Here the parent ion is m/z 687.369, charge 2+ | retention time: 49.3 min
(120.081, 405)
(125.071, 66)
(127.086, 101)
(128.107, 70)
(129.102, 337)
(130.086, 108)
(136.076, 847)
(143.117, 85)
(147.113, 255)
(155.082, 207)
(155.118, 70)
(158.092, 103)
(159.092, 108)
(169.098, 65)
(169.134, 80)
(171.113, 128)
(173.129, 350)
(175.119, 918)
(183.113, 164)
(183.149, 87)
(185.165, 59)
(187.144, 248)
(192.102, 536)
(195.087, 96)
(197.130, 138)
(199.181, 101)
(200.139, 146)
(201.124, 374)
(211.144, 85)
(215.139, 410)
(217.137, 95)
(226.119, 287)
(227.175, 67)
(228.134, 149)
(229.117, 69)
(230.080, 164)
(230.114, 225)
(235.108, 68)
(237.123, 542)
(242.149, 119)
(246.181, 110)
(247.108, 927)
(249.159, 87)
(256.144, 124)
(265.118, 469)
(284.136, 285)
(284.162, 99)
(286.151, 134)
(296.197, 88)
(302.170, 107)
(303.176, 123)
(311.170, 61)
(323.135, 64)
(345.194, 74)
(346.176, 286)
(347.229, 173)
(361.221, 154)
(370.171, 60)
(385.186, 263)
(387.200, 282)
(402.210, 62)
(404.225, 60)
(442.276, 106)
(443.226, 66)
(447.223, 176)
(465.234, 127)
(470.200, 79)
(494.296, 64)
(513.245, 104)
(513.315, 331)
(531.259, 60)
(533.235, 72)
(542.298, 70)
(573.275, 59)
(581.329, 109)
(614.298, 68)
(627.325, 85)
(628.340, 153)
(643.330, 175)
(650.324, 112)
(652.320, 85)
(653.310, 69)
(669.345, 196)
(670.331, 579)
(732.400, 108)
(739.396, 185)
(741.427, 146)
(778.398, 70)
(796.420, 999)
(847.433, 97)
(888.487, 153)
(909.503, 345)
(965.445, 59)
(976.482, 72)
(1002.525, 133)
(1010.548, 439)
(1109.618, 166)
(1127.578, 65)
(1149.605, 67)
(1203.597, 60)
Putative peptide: YTVTLGGTSFTVK
Posterior probability: 0.99
Chemical formula: C63H100N14O20
Calculated monoisotopic mass: 1372.7238 Da
Share of listed intensity explained: 40%
Bonds covered: 10 of 12
Source protein: Protein FAM210A (Fam210a, Q8BGY7)
Species: Mus musculus
Observed mass: 1372.723 Da
Matched peaks:
* 147.113 = y1
* 246.181 = y2
* 347.229 = y3
* 494.296 = y4
* 581.329 = y5
* 739.396 = y7
* 796.420 = y8
* 909.503 = y9
* 1010.548 = y10
* 1109.618 = y11
* 265.118 = b2
* 465.234 = b4
* 129.102 = y1-H2O
* 130.086 = y1-NH3
* 247.108 = b2-H2O
* 346.176 = b3-H2O
* 447.223 = b4-H2O
* 237.123 = a2
* 228.134 = int LGG
* 284.162 = int TVT-H2O
* 302.170 = int TVT
* 120.081 = immonium F
* 136.076 = immonium Y

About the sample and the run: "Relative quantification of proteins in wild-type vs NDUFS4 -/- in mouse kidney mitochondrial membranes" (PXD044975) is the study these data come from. Sample origin: Mus musculus. The study examines how loss of complex I subunit NDUFS4, in a mouse model of Leigh syndrome, affects complex I structure, assembly and function. This dataset gives label-free relative quantification of proteins in kidney mitochondrial membranes from wild-type and ndufs4 knockout littermates, with repeated injections of one sample per genotype. Sample conditions: material: kidney mitochondrial membranes; genotype: wild type; health: healthy; time: age 4-5 weeks. For digestion, trypsin was used. Instrument used: Q Exactive HF. Fragmentation used: HCD.